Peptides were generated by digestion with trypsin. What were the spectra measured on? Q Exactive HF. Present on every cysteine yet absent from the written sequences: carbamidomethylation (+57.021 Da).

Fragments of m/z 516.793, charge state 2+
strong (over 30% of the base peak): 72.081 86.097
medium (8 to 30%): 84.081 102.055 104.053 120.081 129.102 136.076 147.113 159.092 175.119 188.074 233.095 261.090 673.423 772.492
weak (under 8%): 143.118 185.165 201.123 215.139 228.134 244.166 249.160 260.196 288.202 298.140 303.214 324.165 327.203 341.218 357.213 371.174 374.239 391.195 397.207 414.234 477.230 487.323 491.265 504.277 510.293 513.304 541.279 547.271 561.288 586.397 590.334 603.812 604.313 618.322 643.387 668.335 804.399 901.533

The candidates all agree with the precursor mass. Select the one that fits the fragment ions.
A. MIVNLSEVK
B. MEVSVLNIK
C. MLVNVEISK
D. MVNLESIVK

Answer B: MEVSVLNIK. Matched b and y ions by option: 2 for A, 10 for B, 2 for C and 2 for D.

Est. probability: 99%
Fragment ions:
72.081 V immonium
84.081 K-NH3 immonium
86.097 L/I immonium
102.055 E immonium
104.053 M immonium
129.102 y1-H2O
147.113 y1
228.134 int. LN
233.095 a2
244.166 y4 2+
260.196 y2
261.090 b2
327.203 int. VLN
341.218 int. LNI
357.213 y3-NH3
374.239 y3
414.234 int. SVLN
487.323 y4
586.397 y5
673.423 y6
772.492 y7
901.533 y8